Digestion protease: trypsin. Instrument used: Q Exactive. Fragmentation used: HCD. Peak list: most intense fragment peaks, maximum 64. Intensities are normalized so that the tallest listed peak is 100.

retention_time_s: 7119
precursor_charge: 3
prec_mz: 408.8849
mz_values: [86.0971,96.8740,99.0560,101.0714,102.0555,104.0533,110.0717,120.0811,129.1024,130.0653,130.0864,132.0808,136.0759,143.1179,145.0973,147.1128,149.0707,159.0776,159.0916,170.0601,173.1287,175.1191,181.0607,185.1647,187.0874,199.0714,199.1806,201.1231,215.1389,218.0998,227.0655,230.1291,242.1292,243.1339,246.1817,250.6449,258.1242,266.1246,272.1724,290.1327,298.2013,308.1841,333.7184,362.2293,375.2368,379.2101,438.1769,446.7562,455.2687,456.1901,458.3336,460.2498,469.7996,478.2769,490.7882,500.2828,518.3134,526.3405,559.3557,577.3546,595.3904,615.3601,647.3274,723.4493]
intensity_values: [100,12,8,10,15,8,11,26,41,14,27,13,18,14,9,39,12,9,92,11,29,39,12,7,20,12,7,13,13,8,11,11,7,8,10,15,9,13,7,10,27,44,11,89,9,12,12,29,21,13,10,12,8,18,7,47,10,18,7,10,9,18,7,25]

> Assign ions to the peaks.
147.1128 y_1, 246.1817 y_2, 173.1287 y_3 2+, 458.3336 y_4, 595.3904 y_5, 298.2013 y_5 2+, 333.7184 y_6 2+, 723.4493 y_7, 362.2293 y_7 2+, 455.2687 y_8 2+, 490.7882 y_9 2+, 129.1024 y_1-H2O, 130.0864 y_1-NH3, 446.7562 y_8-NH3 2+, 227.0655 b_2-H2O, 102.0555 a_1, 230.1291 internal-AW-CO, 258.1242 internal-AW, 266.1246 internal-GAH, 379.2101 internal-GAHL, 86.0971 imm L/I, 110.0717 imm H, 159.0916 imm W

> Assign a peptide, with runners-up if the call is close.
EDAWGAHLVVK 0.99

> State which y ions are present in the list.
y1, y2, y3, y4, y5, y6, y7, y8 and y9.

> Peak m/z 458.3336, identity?
The annotation at m/z 458.3336 is y_4, which stands for the last 4 residues (LVVK), charge 1+.